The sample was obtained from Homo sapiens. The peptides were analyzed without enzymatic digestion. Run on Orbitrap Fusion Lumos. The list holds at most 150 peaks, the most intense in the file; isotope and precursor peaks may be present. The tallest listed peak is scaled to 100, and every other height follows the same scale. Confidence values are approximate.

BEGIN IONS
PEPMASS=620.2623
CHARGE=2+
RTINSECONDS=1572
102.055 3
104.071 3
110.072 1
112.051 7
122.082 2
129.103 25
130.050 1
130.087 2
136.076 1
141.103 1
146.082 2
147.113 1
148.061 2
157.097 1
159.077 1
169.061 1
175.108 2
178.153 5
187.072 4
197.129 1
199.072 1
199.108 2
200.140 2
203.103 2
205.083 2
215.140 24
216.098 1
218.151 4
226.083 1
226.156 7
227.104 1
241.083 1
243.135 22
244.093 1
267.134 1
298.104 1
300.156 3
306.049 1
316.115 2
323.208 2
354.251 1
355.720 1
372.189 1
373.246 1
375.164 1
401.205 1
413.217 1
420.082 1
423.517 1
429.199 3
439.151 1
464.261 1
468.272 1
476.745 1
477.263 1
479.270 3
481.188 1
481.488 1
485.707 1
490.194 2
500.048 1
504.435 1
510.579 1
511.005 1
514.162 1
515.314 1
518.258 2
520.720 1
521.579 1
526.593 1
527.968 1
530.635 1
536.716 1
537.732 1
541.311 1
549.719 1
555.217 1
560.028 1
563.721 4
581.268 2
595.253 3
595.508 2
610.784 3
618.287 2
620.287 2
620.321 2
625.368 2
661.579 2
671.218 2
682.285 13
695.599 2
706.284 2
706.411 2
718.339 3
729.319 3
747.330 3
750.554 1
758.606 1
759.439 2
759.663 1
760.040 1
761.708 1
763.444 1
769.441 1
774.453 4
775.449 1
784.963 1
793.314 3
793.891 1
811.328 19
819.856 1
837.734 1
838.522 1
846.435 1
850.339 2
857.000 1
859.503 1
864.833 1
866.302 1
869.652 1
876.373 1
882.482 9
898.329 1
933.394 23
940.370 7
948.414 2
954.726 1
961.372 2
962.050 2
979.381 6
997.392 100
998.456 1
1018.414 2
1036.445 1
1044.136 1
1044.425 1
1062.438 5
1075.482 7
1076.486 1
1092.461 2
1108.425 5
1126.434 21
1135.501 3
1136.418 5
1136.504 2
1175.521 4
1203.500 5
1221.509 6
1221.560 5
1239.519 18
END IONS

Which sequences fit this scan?
#1 LEGEESRM[+15.9949]SGE (prob. 99%)

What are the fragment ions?
102.055 (imm(E)), 130.050 (y1-18), 148.061 (y1), 187.072 (y2-18), 205.083 (y2), 215.140 (a2), 243.135 (b2), 298.104 (internal EGE-18), 300.156 (b3), 316.115 (internal EGE), 401.205 (a4), 429.199 (b4), 439.151 (y4), 490.194 (y9-18^2), 537.732 (b10-18^2), 563.721 (y10^2), 595.253 (y5), 618.287 (y6-64), 682.285 (y6), 747.330 (y7-64), 793.314 (y7-18), 811.328 (y7), 876.373 (y8-64), 933.394 (y9-64), 940.370 (y8), 948.414 (b8), 979.381 (y9-18), 997.392 (y9), 1018.414 (b9-17), 1062.438 (y10-64), 1092.461 (b10), 1108.425 (y10-18), 1126.434 (y10), 1239.519 (precursor)

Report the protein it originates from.
Keratin, type II cytoskeletal 1b (KRT77, Q7Z794), residues 470 to 480 (other genes whose proteins hold it: 1).

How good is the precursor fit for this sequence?
The calculated value is m/z 620.2615, and the resulting error is +1.3 ppm.

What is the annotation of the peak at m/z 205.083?
The ion at m/z 205.083 is y2, corresponding to the last 2 residues (GE), charge 1+.

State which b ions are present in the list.
b2, b3, b4, b8 and b10.